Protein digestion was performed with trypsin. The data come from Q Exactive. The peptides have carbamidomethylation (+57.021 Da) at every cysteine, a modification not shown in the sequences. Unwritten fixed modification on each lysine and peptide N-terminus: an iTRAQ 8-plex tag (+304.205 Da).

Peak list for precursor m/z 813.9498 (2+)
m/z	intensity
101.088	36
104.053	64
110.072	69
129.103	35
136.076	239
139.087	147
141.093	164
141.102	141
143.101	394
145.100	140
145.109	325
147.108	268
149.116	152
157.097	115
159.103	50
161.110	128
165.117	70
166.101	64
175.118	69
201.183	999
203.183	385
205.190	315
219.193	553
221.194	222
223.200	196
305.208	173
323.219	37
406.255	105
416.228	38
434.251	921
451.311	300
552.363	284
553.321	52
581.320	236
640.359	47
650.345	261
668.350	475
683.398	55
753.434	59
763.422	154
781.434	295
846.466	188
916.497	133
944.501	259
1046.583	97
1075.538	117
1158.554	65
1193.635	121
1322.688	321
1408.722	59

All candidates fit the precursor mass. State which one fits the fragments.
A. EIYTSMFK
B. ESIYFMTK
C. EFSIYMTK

EFSIYMTK, listed as C. Per candidate, the matched b and y ions number 3 for A, 7 for B and 12 for C.

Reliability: 99%
Ion assignments: immonium M (104.053) | immonium Y (136.076) | whole tag (305.208) | a1 (406.255) | b1 (434.251) | y1 (451.311) | y2 (552.363) | a2 (553.321) | b2 (581.320) | a3 (640.359) | b3-H2O (650.345) | b3 (668.350) | y3 (683.398) | b4-H2O (763.422) | b4 (781.434) | y4 (846.466) | a5 (916.497) | b5 (944.501) | y6 (1046.583) | b6 (1075.538) | b7-H2O (1158.554) | y7 (1193.635)